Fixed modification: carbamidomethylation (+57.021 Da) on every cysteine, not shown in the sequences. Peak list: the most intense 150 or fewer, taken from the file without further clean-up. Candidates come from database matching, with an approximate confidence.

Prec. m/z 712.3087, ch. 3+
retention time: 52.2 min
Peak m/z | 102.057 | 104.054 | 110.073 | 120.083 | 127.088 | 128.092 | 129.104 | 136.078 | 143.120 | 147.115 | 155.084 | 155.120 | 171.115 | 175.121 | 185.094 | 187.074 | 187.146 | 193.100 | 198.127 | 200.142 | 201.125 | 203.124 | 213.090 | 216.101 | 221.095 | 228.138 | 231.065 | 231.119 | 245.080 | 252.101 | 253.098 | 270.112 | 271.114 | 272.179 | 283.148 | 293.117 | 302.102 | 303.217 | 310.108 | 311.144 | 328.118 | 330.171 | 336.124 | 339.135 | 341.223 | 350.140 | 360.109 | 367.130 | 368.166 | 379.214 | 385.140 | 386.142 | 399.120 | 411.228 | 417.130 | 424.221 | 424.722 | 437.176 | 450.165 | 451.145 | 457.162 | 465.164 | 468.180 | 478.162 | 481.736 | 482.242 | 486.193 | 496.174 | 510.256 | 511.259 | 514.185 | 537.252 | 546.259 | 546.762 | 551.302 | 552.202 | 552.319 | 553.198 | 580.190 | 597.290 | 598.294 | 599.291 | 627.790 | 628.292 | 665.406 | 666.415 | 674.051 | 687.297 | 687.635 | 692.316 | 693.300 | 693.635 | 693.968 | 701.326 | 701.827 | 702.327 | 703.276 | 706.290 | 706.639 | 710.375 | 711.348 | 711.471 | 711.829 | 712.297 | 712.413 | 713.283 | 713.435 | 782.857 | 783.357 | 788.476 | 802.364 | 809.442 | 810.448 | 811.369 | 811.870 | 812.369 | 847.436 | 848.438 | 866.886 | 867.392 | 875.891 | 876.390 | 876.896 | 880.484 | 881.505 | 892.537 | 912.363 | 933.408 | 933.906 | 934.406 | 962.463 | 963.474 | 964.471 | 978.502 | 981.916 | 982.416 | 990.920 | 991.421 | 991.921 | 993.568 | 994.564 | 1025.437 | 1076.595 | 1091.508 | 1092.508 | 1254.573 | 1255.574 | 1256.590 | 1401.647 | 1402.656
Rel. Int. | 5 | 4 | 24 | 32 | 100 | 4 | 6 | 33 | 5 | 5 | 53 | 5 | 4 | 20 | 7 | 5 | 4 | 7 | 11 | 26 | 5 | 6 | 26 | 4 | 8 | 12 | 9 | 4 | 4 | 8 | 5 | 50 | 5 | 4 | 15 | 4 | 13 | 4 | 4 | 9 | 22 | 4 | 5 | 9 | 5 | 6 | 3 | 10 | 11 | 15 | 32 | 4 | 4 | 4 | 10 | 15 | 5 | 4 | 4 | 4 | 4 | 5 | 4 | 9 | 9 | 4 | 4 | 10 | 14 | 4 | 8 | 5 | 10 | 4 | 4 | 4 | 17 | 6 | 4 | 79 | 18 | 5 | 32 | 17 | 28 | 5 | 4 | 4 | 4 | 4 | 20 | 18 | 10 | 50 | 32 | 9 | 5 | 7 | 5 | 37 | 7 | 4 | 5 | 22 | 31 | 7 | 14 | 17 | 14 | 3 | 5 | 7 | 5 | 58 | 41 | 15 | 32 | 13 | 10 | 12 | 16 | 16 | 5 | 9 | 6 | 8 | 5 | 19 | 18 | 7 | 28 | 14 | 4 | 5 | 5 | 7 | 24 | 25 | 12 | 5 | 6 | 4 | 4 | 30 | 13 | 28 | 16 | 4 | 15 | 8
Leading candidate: GPDDEGYFYEDHISMGFR
Certainty: firm, 99%
Formula: C95H127N23O32S; Precursor error: +14.2 ppm; Matched intensity: 79%; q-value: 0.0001; Taxon: Brochothrix thermosphacta; Precursor neutral mass: 2133.904 Da
Peak assignments: 102.057 is immonium E; 104.054 is immonium M; 110.073 is immonium H; 120.083 is immonium F; 127.088 is a2; 128.092 is a2 isotope; 136.078 is immonium Y; 155.084 is b2; 175.121 is y1; 185.094 is internal PD-CO; 187.074 is internal EG; 193.100 is internal GY-CO; 201.125 is internal IS; 213.090 is internal PD; 221.095 is internal GY; 231.065 is internal DD; 245.080 is internal DE; 252.101 is b3-H2O; 253.098 is internal DH; 270.112 is b3; 271.114 is b3 isotope; 283.148 is internal YF-CO; 293.117 is internal YE; 302.102 is internal DEG; 311.144 is internal YF; 328.118 is internal PDD; 350.140 is internal EGY; 360.109 is internal DDE; 367.130 is b4-H2O; 368.166 is internal GYF; 379.214 is y3; 385.140 is b4; 386.142 is b4 isotope; 417.130 is internal DDEG; 424.221 is y7 2+; 424.722 is y7 2+ isotope; 457.162 is internal PDDE; 465.164 is internal DEGY; 481.736 is y8 2+; 482.242 is y8 2+ isotope; 486.193 is a5; 496.174 is b5-H2O; 510.256 is y4; 511.259 is y4 isotope; 514.185 is b5; 537.252 is y9-H2O 2+; 546.259 is y9 2+; 546.762 is y9 2+ isotope; 553.198 is b6-H2O; 597.290 is y5; 598.294 is y5 isotope; 599.291 is y5 2nd isotope; 627.790 is y10 2+; 628.292 is y10 2+ isotope; 692.316 is y11-H2O 2+; 693.300 is y17 3+; 693.635 is y17 3+ isotope; 693.968 is y17 3+ 2nd isotope; 701.326 is y11 2+; 701.827 is y11 2+ isotope; 702.327 is y11 2+ 2nd isotope; 706.639 is parent-NH3 3+; 710.375 is y6; 782.857 is y12 2+; 783.357 is y12 2+ isotope; 802.364 is y13-H2O 2+; 811.369 is y13 2+; 811.870 is y13 2+ isotope; 812.369 is y13 2+ 2nd isotope; 847.436 is y7; 848.438 is y7 isotope; 866.886 is y14-H2O 2+; 867.392 is y14-H2O 2+ isotope; 875.891 is y14 2+; 876.390 is y14 2+ isotope; 876.896 is y14 2+ 2nd isotope; 933.408 is y15 2+; 933.906 is y15 2+ isotope; 934.406 is y15 2+ 2nd isotope; 962.463 is y8; 963.474 is y8 isotope; 964.471 is y8 2nd isotope; 981.916 is y16-H2O 2+; 982.416 is y16-NH3 2+; 990.920 is y16 2+; 991.421 is y16 2+ isotope; 991.921 is y16 2+ 2nd isotope; 1091.508 is y9; 1092.508 is y9 isotope; 1254.573 is y10; 1255.574 is y10 isotope; 1401.647 is y11; 1402.656 is y11 isotope

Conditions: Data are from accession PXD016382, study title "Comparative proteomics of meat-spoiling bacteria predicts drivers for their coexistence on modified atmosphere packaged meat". Conditions of this sample: material: bacterial cells; medium: meat simulation medium; time: exponential growth phase. The protease here was trypsin. The instrument was Q Exactive HF-X, and the fragmentation method was HCD.